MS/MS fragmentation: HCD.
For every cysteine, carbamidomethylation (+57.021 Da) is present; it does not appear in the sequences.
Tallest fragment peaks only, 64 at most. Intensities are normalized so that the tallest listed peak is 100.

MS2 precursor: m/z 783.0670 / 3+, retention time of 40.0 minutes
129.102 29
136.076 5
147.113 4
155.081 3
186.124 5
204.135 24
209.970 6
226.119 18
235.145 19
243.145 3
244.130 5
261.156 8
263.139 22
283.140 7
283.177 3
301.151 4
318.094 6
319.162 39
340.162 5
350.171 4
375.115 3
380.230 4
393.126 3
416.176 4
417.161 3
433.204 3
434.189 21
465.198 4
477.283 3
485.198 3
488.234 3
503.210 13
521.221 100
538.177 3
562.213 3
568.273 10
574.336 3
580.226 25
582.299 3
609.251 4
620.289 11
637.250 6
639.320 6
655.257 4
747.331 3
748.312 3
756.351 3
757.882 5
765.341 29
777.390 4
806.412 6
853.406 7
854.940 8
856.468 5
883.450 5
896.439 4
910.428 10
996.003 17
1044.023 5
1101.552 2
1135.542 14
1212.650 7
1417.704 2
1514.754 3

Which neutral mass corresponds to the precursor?
It is 2346.179 Da, since (m/z − 1.00728) × 3 gives that value.

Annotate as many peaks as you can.
147.113 y(1)
261.156 y(2)
433.204 y(4)
756.351 y(7)
853.406 y(8)
910.428 y(9)
1135.542 y(11)
568.273 y(11)^2+
1417.704 y(14)
1514.754 y(15)
757.882 y(15)^2+
806.412 y(16)^2+
854.940 y(17)^2+
883.450 y(18)^2+
996.003 y(20)^2+
582.299 b(6)
639.320 b(7)
1212.650 b(13)
1044.023 b(22)^2+
129.102 y(1)-H2O
243.145 y(2)-H2O
244.130 y(2)-NH3
416.176 y(4)-NH3
340.162 b(4)-NH3
283.140 b(6)-NH3^2+
777.390 prec-NH3^3+
283.177 int PGK
380.230 int PPGK
477.283 int PPPGK
574.336 int PPPPGK

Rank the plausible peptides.
GGNKPQGPPPPGKPQGPPPQ[Deamidated]GDNK (confidence 98%)

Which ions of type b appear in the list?
b6, b7, b13 and b22.

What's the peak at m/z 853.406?
m/z 853.406 is due to y(8), that is, the last 8 residues (PPPQGDNK), charge 1+.

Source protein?
Basic salivary proline-rich protein 2 (PRB2, P02812), residues 146 to 169.

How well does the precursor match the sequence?
The m/z should be 783.0645 in theory, so the error is +3.2 ppm.